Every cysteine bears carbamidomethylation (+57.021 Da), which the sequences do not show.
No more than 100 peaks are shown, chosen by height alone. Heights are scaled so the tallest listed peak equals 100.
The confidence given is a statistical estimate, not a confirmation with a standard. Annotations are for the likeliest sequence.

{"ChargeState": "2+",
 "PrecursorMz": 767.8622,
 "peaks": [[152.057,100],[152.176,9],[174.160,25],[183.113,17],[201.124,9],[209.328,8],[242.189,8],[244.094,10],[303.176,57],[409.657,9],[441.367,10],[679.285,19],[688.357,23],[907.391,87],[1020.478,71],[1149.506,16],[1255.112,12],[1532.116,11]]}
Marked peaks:
183.113  b2-18
201.124  b2
244.094  internal-NE
303.176  y2
679.285  y5
907.391  y7
1020.478  y8
1149.506  y9
Ranking:
1. ISANEIDLTCDQR [0.99]
Mass error: +0.3 ppm | Explained intensity: 57% | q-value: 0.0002 | Measured neutral mass: 1533.710 Da | Order not fixed by the main ion series: I1-S2, A3-N4, D7-L8, T9-D11, Q12-R13

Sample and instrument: Sample: Caenorhabditis elegans. Recorded for this sample: material: whole worm lysate, RNA bait pulldown; time: gravid adult; medium: NGM plates with E. coli HB101. Digestion was done with trypsin. Source instrument: Q Exactive. Fragments with a clear isotope pattern were recalculated as singly charged ions.